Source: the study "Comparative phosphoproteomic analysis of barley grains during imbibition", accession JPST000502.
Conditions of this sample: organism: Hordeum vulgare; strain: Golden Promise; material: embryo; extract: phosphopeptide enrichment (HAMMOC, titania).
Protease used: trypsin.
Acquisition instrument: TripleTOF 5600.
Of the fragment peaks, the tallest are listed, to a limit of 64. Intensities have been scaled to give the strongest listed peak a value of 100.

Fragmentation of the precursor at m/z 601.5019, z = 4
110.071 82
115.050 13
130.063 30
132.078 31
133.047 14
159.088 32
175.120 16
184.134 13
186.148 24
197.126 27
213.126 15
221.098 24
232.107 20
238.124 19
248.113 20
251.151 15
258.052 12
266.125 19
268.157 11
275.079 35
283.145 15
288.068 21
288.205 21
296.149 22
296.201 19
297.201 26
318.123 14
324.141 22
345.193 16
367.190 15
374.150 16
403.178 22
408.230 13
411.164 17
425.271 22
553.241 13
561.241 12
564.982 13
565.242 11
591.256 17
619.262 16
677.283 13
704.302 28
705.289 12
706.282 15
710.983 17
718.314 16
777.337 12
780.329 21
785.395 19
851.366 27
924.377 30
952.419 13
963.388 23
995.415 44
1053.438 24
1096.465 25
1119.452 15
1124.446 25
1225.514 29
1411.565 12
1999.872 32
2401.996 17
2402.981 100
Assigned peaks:
175.120 → y1
288.205 → y2
1053.438 → y6
1124.446 → y7
1225.514 → y8
1411.565 → y9
677.283 → y15^3
275.079 → b2
374.150 → b3
704.302 → b13^2
408.230 → y3-17
963.388 → y14-17^2
258.052 → b2-17
2402.981 → p
266.125 → internal-HGA
411.164 → internal-SEHG
110.071 → immonium H
Peptide: NC[Carbamidomethyl]VSEHGAHWTAGYC[Glutathione]HLR
How sure: 85%
Formula: C99H143N33O32S3
Calculated mass: 2401.9739 Da
Error: +1.9 ppm
Share of listed intensity explained: 35%
Neutral mass: 2401.978 Da
Order not fixed by the main ion series: N1-C2, S4-H9, Y14-H16